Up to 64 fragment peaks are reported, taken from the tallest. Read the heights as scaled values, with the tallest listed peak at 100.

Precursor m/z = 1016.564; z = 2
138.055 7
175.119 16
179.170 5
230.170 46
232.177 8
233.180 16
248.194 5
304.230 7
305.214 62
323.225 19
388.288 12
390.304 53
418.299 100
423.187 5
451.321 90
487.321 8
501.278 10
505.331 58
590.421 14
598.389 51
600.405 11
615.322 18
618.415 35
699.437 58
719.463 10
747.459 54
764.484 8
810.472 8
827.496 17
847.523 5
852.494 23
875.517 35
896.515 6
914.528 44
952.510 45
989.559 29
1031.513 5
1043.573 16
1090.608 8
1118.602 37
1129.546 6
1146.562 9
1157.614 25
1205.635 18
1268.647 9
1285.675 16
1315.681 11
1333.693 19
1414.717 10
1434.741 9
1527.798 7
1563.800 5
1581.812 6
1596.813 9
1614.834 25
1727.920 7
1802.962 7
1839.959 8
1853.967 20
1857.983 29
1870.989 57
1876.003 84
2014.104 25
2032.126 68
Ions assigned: [(418.299, "b1+"), (451.321, "y1+"), (2032.126, "precursor+"), (305.214, "intact tag"), (505.331, "b2+"), (699.437, "y3+"), (747.459, "b4+"), (390.304, "a1+"), (598.389, "y2+"), (914.528, "y5+"), (1118.602, "b7+"), (618.415, "b3+"), (875.517, "b5+"), (989.559, "b6+"), (1157.614, "y7+"), (1614.834, "y11+"), (1333.693, "b9+"), (1205.635, "b8+"), (827.496, "y4+"), (1285.675, "y8+"), (1043.573, "y6+"), (590.421, "a3+"), (1315.681, "b9-H2O+"), (600.405, "b3-H2O+"), (1414.717, "y9+"), (719.463, "a4+"), (1596.813, "y11-H2O+"), (1434.741, "b10+"), (1268.647, "y8-NH3+"), (1090.608, "a7+"), (810.472, "y4-NH3+"), (487.321, "b2-H2O+"), (1527.798, "y10+"), (1581.812, "b11+"), (896.515, "y5-H2O+"), (847.523, "a5+"), (1563.800, "b11-H2O+")]
Proposed peptides: {"(+304.21)-ISLEQNESQTFK(+304.21)": "99%"}
Mods: a TMTpro tag on the N-terminus and a TMTpro tag on K12
Chemical formula: C77[13C]14H148N18[15N]4O29
Monoisotopic mass: 2031.1134 Da
Intensity explained: 67%
Organism: Homo sapiens
Measured neutral mass: 2031.113 Da

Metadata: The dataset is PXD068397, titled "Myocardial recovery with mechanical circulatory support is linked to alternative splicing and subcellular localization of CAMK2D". Sample from Homo sapiens. Digest: trypsin. Acquisition was done on Q Exactive HF-X. Multiply charged fragments may be listed at their singly charged m/z, since the data were charge-deconvoluted.